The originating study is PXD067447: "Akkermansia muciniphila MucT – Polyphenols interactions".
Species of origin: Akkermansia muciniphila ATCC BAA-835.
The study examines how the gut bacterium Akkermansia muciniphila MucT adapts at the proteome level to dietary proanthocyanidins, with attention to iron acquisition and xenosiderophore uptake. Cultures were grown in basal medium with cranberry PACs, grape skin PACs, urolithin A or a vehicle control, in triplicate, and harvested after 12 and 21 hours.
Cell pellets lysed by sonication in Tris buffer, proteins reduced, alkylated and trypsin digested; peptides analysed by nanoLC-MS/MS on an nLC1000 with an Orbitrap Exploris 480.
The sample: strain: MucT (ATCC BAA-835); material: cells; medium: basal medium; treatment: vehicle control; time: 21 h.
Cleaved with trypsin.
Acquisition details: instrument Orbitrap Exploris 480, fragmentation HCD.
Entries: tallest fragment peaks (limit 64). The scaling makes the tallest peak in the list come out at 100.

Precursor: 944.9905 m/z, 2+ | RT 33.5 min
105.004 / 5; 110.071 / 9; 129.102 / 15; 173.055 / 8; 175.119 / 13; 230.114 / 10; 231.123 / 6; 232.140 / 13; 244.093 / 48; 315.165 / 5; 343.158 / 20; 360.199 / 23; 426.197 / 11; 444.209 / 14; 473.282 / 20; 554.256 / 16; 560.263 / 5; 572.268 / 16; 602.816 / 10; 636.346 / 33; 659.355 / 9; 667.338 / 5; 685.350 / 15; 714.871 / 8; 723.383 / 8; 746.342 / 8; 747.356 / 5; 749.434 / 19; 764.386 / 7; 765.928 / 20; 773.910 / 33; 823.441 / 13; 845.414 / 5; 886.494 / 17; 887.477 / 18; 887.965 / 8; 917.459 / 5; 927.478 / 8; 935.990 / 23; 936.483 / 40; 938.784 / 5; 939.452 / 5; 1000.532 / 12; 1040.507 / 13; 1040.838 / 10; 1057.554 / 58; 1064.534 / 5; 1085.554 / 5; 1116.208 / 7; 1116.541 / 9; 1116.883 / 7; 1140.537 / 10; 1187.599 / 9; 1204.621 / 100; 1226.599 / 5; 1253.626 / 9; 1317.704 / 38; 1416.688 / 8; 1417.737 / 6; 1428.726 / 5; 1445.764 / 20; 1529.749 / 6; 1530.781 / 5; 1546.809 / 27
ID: DGAVTQIFGNHLYIQGR (prob. 0.99)
Modified residues: none; Chemical formula: C84H129N25O25; Calculated mass: 1887.9591 Da; Error: +3.9 ppm; Explained intensity: 74%; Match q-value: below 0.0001; From protein: Non-specific serine/threonine protein kinase (Amuc_1769, B2UMN1); Location: 32-48; Protein's organism: Akkermansia muciniphila; Precursor neutral mass: 1887.966 Da; Order not shown by the fragments: none
Explained peaks:
mz,ion
175.119,y1
232.140,y2
360.199,y3
473.282,y4
636.346,y5
749.434,y6
886.494,y7
1000.532,y8
1057.554,y9
1204.621,y10
602.816,y10++
1317.704,y11
659.355,y11++
1445.764,y12
723.383,y12++
1546.809,y13
773.910,y13++
823.441,y14++
887.477,y16++
173.055,b2
244.093,b3
343.158,b4
444.209,b5
572.268,b6
685.350,b7
1140.537,b11
1253.626,b12
1416.688,b13
1187.599,y10-NH3
1428.726,y12-NH3
714.871,y12-NH3++
426.197,b5-H2O
554.256,b6-H2O
667.338,b7-H2O
315.165,a4
230.114,internal TQ
110.071,H immonium